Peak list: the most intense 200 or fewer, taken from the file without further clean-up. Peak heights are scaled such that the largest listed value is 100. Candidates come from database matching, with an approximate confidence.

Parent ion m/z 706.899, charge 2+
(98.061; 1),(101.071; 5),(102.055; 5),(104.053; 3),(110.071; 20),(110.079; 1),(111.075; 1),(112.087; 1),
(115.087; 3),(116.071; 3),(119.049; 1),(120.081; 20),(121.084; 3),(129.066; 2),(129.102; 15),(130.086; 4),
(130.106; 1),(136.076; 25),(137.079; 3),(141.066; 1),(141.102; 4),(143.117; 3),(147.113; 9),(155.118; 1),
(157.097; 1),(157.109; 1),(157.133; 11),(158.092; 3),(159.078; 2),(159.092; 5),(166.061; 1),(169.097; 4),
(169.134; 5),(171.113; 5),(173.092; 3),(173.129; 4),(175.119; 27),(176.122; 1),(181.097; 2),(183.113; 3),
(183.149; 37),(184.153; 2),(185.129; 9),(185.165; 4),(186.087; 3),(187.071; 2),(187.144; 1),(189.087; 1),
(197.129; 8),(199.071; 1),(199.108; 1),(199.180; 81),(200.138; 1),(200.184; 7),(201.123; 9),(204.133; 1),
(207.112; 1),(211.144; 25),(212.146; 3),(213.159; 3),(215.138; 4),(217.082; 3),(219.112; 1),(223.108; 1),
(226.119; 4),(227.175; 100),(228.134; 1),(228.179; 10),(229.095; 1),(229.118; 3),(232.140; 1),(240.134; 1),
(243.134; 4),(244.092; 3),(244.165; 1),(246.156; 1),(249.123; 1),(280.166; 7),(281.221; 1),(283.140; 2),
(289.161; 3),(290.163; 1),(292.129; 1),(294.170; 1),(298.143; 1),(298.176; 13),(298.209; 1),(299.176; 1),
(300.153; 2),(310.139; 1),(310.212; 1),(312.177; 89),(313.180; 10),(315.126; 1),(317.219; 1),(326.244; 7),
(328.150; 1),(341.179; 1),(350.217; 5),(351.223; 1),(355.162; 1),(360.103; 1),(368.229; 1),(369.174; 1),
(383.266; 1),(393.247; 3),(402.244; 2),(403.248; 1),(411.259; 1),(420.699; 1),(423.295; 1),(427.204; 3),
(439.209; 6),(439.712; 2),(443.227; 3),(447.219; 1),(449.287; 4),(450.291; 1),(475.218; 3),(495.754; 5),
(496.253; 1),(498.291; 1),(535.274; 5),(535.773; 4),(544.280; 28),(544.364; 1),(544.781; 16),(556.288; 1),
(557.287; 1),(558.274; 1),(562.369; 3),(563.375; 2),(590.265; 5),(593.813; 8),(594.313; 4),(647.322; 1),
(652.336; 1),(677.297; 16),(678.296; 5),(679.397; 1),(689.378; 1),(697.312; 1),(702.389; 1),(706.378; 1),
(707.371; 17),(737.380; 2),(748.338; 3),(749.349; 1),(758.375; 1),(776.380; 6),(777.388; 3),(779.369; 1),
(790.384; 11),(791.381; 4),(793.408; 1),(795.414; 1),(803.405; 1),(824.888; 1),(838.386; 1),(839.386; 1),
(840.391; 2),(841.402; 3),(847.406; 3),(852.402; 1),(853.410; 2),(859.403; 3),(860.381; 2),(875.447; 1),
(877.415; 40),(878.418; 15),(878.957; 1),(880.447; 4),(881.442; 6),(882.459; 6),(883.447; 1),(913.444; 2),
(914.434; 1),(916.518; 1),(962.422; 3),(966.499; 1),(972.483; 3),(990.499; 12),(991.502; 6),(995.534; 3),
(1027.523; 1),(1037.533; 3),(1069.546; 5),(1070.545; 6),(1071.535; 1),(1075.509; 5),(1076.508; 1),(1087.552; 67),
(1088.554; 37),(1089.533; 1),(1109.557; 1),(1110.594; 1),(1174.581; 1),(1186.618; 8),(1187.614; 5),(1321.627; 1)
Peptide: LIVPLSLSYDHR
P(correct): 99%
Matched intensity: 71% | Bonds covered: 10 of 11 | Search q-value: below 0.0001
Fragment matches: y1 at 175.119, y2 at 312.177, y3 at 427.204, y4 at 590.265, y5 at 677.297, y6 at 790.384, y7 at 877.415, y7²⁺ at 439.209, y8 at 990.499, y8²⁺ at 495.754, y9 at 1087.552, y9²⁺ at 544.280, y10 at 1186.618, y10²⁺ at 593.813, b2 at 227.175, b3 at 326.244, b4 at 423.295, y1-H2O at 157.109, y1-NH3 at 158.092, y7-H2O at 859.403, y7-NH3 at 860.381, y8-H2O at 972.483, y9-H2O at 1069.546, y9-H2O²⁺ at 535.274, a2 at 199.180, internal VP-CO at 169.134, internal LS-CO at 173.129, internal LS-H2O at 183.113, internal PL-CO at 183.149, internal IV-CO at 185.165, internal VP at 197.129, internal LS at 201.123, internal PL at 211.144, internal IV at 213.159, internal PLS-H2O at 280.166, internal PLS at 298.176, internal IVP at 310.212, internal PLSL at 411.259, internal PLSLS at 498.291, imm H at 110.071, imm R-NH3 at 112.087, imm Y at 136.076, imm H+i at 111.075, imm Y+i at 137.079, y1+i at 176.122, internal PL-CO+i at 184.153, a2+i at 200.184, internal PL+i at 212.146, b2+i at 228.179, internal PLS+i at 299.176, y2+i at 313.180, y7²⁺+i at 439.712, y8²⁺+i at 496.253, y9-H2O²⁺+i at 535.773, y9²⁺+i at 544.781, y10²⁺+i at 594.313, y5+i at 678.296, y6+i at 791.381, y7+i at 878.418, y8+i at 991.502, y9-H2O+i at 1070.545, y9+i at 1088.554, y10+i at 1187.614

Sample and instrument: The digesting enzyme was trypsin. Acquisition instrument: Q Exactive.